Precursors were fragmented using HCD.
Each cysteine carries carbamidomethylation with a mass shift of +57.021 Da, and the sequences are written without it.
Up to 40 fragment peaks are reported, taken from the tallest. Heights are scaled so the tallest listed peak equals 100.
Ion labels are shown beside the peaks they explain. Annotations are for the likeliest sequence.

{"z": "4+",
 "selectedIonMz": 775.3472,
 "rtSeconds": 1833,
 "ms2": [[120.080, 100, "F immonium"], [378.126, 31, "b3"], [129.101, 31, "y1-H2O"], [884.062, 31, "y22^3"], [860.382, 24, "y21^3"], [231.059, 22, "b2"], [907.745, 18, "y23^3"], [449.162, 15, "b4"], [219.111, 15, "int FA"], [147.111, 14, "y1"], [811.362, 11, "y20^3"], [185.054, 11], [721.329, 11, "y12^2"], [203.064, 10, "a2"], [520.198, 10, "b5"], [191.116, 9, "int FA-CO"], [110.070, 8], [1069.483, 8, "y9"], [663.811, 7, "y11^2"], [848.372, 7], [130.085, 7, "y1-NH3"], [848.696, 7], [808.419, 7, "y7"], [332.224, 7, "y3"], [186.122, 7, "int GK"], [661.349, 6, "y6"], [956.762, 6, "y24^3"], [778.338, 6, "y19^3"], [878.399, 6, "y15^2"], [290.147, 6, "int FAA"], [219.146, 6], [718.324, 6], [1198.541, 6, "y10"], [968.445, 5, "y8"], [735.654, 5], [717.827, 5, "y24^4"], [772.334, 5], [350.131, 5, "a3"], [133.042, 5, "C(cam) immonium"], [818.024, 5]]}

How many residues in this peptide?
Residues: 26.

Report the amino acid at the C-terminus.
Lysine (K)

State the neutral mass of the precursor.
3097.360 Da, found by subtracting 1.00728 from the m/z and multiplying the difference by 4.

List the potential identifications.
#1 DDFAAFVEKCCKADDKETCFAEEGKK (prob. 0.99)